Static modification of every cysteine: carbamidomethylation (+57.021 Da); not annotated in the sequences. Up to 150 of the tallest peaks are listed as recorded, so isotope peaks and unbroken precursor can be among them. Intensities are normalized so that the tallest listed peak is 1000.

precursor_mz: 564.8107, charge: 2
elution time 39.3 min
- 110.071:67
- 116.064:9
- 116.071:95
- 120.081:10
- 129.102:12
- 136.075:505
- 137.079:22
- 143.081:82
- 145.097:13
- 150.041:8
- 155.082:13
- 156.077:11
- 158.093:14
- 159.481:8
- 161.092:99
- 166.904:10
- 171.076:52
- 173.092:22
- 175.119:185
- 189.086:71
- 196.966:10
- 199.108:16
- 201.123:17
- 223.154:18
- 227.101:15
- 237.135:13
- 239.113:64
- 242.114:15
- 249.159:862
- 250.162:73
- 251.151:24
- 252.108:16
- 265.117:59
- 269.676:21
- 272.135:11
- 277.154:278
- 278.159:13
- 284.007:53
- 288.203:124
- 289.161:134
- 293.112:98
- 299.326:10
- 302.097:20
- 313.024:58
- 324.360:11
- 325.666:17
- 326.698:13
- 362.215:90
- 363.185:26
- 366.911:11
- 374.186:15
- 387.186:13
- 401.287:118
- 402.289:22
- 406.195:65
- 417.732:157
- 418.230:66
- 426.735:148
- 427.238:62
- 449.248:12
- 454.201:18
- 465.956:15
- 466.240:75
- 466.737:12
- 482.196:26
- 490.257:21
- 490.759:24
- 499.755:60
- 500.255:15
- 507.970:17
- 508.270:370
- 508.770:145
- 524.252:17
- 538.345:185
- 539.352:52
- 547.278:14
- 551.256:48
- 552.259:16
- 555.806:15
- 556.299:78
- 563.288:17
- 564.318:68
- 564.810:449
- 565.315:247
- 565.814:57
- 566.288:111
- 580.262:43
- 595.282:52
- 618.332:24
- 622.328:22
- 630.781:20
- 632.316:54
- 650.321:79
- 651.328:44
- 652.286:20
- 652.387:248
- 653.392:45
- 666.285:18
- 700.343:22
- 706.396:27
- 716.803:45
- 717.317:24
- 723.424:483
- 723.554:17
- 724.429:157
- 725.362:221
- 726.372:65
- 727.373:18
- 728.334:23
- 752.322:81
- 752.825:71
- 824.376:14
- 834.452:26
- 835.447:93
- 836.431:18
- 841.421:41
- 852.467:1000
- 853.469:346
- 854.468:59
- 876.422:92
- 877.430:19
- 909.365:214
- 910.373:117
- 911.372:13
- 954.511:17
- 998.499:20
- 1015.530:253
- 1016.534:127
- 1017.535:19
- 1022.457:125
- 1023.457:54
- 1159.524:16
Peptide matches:
- LYEANHLIR	0.99
Modified residues: none | Theoretical neutral mass: 1127.6087 Da | Precursor error: -1.7 ppm | From protein: Kelch-like protein 28 (KLHL28, Q9NXS3) | Observed mass: 1127.607 Da
Matched peaks:
110.071: H immonium
136.075: Y immonium
137.079: Y immonium M+1
158.093: y1-NH3+
175.119: y1+
223.154: HL-CO internal
249.159: a2+
250.162: a2+ M+1
251.151: HL internal
252.108: NH internal
265.117: YE-CO internal
269.676: y4++
277.154: b2+
278.159: b2+ M+1
288.203: y2+
293.112: YE internal
326.698: y5++
362.215: y6++
401.287: y3+
402.289: y3+ M+1
406.195: b3+
417.732: y7-H2O++
418.230: y7-H2O++ M+1
426.735: y7++
427.238: y7++ M+1
499.755: y8-NH3++
500.255: y8-NH3++ M+1
508.270: y8++
508.770: y8++ M+1
538.345: y4+
539.352: y4+ M+1
555.806: p-H2O++
556.299: p-NH3++
564.810: p++
565.315: p++ M+1
565.814: p++ M+2
652.387: y5+
653.392: y5+ M+1
700.343: a6+
706.396: y6-NH3+
723.424: y6+
724.429: y6+ M+1
728.334: b6+
834.452: y7-H2O+
835.447: y7-NH3+
841.421: b7+
852.467: y7+
853.469: y7+ M+1
854.468: y7+ M+2
954.511: b8+
998.499: y8-NH3+
1015.530: y8+
1016.534: y8+ M+1
1017.535: y8+ M+2

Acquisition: Species sampled: Homo sapiens. For digestion, trypsin was used. Fragmentation used: HCD.